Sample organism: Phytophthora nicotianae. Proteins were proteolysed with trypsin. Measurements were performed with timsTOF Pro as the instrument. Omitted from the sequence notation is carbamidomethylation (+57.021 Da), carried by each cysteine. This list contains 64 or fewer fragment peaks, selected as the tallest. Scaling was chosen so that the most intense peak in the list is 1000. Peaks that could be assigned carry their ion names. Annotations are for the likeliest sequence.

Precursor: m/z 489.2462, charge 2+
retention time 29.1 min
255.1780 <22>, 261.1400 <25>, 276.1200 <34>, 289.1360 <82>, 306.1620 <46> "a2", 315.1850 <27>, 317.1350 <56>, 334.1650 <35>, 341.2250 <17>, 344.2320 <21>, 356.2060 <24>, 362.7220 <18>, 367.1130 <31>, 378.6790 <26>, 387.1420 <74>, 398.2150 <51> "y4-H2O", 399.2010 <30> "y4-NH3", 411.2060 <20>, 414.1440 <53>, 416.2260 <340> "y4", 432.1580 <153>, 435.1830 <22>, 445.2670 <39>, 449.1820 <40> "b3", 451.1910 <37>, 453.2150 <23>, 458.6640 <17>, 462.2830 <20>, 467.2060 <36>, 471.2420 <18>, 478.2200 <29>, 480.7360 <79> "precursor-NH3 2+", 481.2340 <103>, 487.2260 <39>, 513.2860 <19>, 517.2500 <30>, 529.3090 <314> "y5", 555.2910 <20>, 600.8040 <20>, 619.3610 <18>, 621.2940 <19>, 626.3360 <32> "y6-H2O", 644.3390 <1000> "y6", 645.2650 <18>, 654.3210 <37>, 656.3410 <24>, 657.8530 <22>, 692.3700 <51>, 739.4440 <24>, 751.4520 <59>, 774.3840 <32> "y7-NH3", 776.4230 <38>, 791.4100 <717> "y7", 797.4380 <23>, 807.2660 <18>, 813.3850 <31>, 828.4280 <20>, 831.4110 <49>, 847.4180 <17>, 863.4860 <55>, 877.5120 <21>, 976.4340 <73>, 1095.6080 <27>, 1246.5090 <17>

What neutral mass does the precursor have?
It is 976.478 Da, since (m/z − 1.00728) × 2 gives that value.

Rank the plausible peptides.
WFDIPSGR
Conf.: confident, 99%
Competing matches: none